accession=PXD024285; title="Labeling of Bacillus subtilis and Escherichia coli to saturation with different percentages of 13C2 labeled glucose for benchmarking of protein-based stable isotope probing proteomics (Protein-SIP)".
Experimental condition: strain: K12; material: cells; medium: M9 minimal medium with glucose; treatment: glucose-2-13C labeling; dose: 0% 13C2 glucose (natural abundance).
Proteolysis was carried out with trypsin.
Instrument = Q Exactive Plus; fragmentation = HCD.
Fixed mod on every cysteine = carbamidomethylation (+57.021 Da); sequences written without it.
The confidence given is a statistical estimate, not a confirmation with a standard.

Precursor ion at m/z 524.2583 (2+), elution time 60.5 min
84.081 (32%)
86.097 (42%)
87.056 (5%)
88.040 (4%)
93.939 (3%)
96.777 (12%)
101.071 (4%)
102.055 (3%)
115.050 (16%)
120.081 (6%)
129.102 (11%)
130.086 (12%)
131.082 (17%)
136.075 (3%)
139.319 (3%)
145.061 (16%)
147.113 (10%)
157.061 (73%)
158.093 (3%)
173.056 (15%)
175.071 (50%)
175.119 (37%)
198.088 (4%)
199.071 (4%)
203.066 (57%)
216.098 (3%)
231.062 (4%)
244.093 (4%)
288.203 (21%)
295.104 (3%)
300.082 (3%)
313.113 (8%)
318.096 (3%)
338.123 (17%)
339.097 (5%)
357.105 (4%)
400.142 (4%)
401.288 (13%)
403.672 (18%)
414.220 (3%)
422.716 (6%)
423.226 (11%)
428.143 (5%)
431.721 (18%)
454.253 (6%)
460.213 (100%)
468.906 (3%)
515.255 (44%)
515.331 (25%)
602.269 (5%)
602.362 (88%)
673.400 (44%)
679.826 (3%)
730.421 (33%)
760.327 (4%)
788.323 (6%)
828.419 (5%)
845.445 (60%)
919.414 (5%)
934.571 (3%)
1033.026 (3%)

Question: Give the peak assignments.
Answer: 84.081 immonium K-NH3, 86.097 immonium L/I, 88.040 a1, 129.102 y1-H2O, 130.086 y1-NH3, 147.113 y1, 175.071 a2, 203.066 b2, 300.082 b3-H2O, 318.096 b3, 357.105 b4-H2O, 414.220 y8-H2O++, 423.226 y8++, 515.255 p-H2O++, 673.400 y6, 730.421 y7, 760.327 a8, 788.323 b8, 828.419 y8-NH3, 845.445 y8

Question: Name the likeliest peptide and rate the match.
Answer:
- DSDGVAGWIK (90%)
- DSDGAVGWIK (10%)
These differ by one swap of neighbours.